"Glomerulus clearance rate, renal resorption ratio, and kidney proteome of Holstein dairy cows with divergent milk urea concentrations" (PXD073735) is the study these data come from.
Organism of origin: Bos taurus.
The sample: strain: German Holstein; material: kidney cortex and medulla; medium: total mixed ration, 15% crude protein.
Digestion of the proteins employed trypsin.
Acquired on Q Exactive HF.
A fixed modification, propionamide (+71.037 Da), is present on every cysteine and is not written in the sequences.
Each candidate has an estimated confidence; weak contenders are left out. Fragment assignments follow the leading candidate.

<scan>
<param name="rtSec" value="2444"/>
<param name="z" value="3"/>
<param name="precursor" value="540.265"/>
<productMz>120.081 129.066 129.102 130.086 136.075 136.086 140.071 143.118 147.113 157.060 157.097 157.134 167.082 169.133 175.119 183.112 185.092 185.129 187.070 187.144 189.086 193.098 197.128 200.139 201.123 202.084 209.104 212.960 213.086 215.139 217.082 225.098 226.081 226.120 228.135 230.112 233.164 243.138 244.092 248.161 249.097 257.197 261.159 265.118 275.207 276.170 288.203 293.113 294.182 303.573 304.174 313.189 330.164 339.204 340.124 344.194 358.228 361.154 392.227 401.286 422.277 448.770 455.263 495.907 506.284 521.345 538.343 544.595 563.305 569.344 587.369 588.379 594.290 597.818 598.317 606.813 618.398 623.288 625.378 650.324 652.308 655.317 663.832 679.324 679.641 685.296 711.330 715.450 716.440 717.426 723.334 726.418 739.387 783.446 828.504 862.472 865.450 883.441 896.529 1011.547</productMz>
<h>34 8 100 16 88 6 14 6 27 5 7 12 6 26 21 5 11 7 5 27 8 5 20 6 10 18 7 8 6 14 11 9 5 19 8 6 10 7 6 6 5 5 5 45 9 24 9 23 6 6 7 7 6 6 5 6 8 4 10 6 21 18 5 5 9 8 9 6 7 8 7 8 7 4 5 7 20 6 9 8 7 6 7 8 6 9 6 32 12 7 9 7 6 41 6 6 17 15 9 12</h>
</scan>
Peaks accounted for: 136.075 imm(Y); 175.119 y(1); 261.159 y(4)-NH3(2+); 265.118 a(2); 288.203 y(2); 293.113 b(2); 313.189 y(5)(2+); 392.227 y(7)(2+); 401.286 y(3); 448.770 y(8)(2+); 506.284 y(9)(2+); 538.343 y(4); 563.305 y(10)(2+); 597.818 y(11)-H2O(2+); 598.317 y(11)-H2O(2+) 13C; 606.813 y(11)(2+); 625.378 y(5); 663.832 y(12)(2+); 726.418 y(6); 783.446 y(7); 896.529 y(8); 1011.547 y(9)
Possible peptides:
1) YENSNN[Deamidated]LGTSHLLR [0.95]
2) YENSN[Deamidated]NLGTSHLLR [0.05]
The doubt is over which residue is modified.
Modifications: deamidation on N6
Formula: C68H107N21O25
Calculated mass: 1617.7747 Da
Observed mass: 1617.773 Da
Residues the ladder does not order: Y1-E2